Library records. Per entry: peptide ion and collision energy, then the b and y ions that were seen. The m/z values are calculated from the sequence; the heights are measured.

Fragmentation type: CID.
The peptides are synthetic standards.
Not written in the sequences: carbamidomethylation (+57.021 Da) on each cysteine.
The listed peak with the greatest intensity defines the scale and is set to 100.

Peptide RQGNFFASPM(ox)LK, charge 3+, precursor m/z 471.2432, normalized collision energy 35
147.113	2	y1
228.619	2	b4^2
252.646	3	y4^2
260.197	1	y2
285.167	1	b2
296.162	11	y5^2
302.154	13	b5^2
331.681	10	y6^2
342.188	2	b3
375.688	43	b6^2
405.215	16	y7^2
407.232	4	y3
411.206	35	b7^2
454.722	27	b8^2
456.231	18	b4
478.749	2	y8^2
504.285	32	y4
564.281	1	y10^2
576.766	3	b10^2
591.317	53	y5
603.300	49	b5
628.311	1	y11^2
633.308	7	b11^2
662.354	100	y6
750.368	11	b6
809.423	5	y7
821.405	4	b7

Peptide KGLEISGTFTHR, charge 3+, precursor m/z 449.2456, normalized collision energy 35
175.119	41	y1
186.124	3	b2
207.116	3	y3^2
280.651	24	y4^2
312.178	24	y2
314.687	3	b6^2
331.174	15	y5^2
343.198	100	b7^2
359.685	15	y6^2
393.721	9	b8^2
403.201	24	y7^2
413.226	68	y3
428.250	44	b4
459.743	15	y8^2
467.256	6	b9^2
517.779	9	b10^2
524.265	12	y9^2
541.334	18	b5
560.294	47	y4
580.807	38	y10^2
586.309	12	b11^2
609.317	85	y11^2
628.366	12	b6
661.342	6	y5
685.388	68	b7
718.363	15	y6
786.436	15	b8
805.395	6	y7

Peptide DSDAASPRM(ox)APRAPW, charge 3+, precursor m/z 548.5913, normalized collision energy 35
203.066	7	b2
302.150	5	y2
313.674	2	y5^2
318.093	10	b3
373.187	3	y3
389.130	11	b4
460.167	11	b5
474.198	3	b9^2
500.761	4	y8^2
509.717	7	b10^2
529.288	18	y4
592.803	68	y10^2
626.341	9	y5
628.322	100	y11^2
663.840	54	y12^2
671.812	2	b13^2
697.378	1	y6
720.338	2	b14^2
721.354	74	y13^2
764.870	1	y14^2

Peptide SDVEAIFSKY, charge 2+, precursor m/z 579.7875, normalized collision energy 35
182.081	32	y1
203.066	2	b2
302.135	5	b3
310.176	10	y2
397.208	18	y3
429.224	1	y7^2
431.177	9	b4
478.758	6	y8^2
489.251	12	b9^2
502.214	19	b5
544.277	38	y4
615.298	81	b6
657.361	15	y5
728.398	16	y6
762.367	20	b7
849.399	21	b8
857.440	15	y7
956.509	8	y8
977.494	100	b9

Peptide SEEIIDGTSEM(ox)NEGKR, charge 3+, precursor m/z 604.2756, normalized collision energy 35
217.082	9	b2
346.124	10	b3
459.209	9	b4
483.719	1	y8^2
562.754	12	y10^2
572.293	5	b5
620.267	23	y11^2
676.809	55	y12^2
687.320	2	b6
733.351	34	y13^2
797.872	100	y14^2

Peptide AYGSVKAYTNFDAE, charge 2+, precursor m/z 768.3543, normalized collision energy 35
219.098	2	y2
235.108	2	b2
334.124	9	y3
379.161	3	b4
478.230	15	b5
481.193	12	y4
528.261	3	b10^2
595.236	12	y5
601.796	11	b11^2
606.325	11	b6
622.793	5	y11^2
651.304	12	y12^2
659.309	85	b12^2
677.362	32	b7
694.828	100	b13^2
696.284	50	y6
732.836	15	y13^2
840.425	47	b8
859.347	9	y7
930.384	11	y8
941.473	24	b9
1055.516	20	b10
1058.479	15	y9
1157.547	5	y10
1202.584	24	b11
1244.579	3	y11
1301.601	9	y12
1317.611	27	b12
1388.648	5	b13

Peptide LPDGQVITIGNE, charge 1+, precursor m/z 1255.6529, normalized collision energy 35
432.209	1	y4
511.251	6	b5
533.257	2	y5
610.320	44	b6
646.341	2	y6
723.404	48	b7
745.409	3	y7
824.451	37	b8
873.468	1	y8
930.489	3	y9
937.535	100	b9
994.557	9	b10
1108.600	20	b11
1142.569	5	y11

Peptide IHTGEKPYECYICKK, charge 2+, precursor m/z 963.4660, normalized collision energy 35
352.198	6	b3
435.238	15	y3
538.262	16	b5
548.323	5	y4
608.277	1	b10^2
630.791	2	y9^2
666.357	27	b6
689.808	3	b11^2
694.839	3	y10^2
711.386	6	y5
746.350	10	b12^2
763.410	3	b7
787.871	6	y12^2
826.366	26	b13^2
838.395	77	y13^2
871.416	18	y6
890.413	41	b14^2
906.924	28	y14^2
926.473	6	b8
1000.459	6	y7
1055.516	15	b9
1163.522	3	y8
1215.546	5	b10
1260.575	100	y9
1378.610	12	b11
1388.670	20	y10
1491.694	35	b12
1517.713	3	y11
1574.734	19	y12
1651.724	7	b13
1675.782	19	y13

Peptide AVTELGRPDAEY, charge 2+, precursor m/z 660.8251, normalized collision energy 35
272.160	3	b3
311.124	3	y2
382.161	2	y3
401.203	6	b4
497.188	3	y4
505.767	5	b10^2
514.287	22	b5
570.288	84	b11^2
575.772	46	y10^2
594.241	74	y5
727.410	100	b7
750.342	12	y6
807.363	71	y7
920.447	21	y8
939.489	7	b9
1010.527	23	b10
1049.490	8	y9
1139.569	33	b11
1150.537	10	y10

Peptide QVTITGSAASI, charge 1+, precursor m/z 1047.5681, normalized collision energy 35
329.182	3	b3
442.266	4	b4
448.240	1	y5
505.262	8	y6
543.314	13	b5
600.335	5	b6
606.309	47	y7
687.367	12	b7
719.393	17	y8
758.404	44	b8
820.441	26	y9
829.441	100	b9
916.473	82	b10

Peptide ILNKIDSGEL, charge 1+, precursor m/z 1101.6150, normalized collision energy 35
341.218	2	b3
469.313	13	b4
582.397	35	b5
633.309	2	y6
697.424	42	b6
761.404	12	y7
784.456	25	b7
841.478	19	b8
875.447	21	y8
970.520	100	b9
988.531	14	y9

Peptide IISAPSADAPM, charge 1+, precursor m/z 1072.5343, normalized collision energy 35
482.297	2	b5
569.329	2	b6
640.366	6	b7
688.297	80	y7
755.393	24	b8
759.334	23	y8
826.430	100	b9
846.366	25	y9
923.483	6	b10

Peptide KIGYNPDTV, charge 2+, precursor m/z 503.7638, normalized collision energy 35
219.134	12	y2
242.186	5	b2
299.208	4	b3
334.161	1	y3
394.701	4	b7^2
431.214	50	y4
445.224	100	b8^2
462.271	35	b4
545.257	27	y5
576.314	44	b5
673.367	2	b6
708.320	4	y6
765.341	14	y7
788.394	31	b7
878.425	4	y8
889.441	53	b8